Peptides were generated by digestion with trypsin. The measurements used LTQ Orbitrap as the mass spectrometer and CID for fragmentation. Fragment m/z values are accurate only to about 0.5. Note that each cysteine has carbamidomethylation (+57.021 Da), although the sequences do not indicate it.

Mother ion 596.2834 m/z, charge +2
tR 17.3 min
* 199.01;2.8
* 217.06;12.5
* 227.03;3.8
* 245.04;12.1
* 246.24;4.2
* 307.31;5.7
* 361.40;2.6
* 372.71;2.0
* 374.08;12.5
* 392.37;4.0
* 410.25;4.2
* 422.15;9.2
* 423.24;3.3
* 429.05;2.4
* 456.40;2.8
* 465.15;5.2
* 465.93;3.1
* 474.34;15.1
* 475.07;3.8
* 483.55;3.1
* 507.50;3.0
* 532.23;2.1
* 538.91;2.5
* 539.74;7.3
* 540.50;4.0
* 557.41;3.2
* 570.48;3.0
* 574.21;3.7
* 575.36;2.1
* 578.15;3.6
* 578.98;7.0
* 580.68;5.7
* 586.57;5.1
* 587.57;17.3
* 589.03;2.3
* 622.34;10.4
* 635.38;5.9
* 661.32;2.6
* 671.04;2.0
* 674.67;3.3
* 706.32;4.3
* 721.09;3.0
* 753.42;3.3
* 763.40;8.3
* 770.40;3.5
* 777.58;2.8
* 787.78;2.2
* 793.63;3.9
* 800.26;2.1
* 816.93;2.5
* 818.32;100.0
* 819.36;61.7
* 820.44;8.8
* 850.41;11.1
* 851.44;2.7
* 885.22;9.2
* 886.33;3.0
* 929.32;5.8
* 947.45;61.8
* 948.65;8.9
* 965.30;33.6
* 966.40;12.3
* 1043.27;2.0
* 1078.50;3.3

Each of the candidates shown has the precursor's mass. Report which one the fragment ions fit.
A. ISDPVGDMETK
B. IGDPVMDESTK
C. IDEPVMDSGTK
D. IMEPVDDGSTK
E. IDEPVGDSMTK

Candidate D. b and y ions matched: 2 for A, 3 for B, 5 for C, 14 for D and 3 for E.

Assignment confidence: firm
Annotation: 818.32 y(8), 947.45 y(9), 819.36 y(8) iso1, 474.34 y(9)++, 217.06 a(2), 374.08 b(3), 245.04 b(2), 622.34 y(6), 948.65 y(9) iso1, 539.74 y(10)++, 929.32 y(9)-H2O, 227.03 b(2)-H2O, 1078.50 y(10), 800.26 b(7)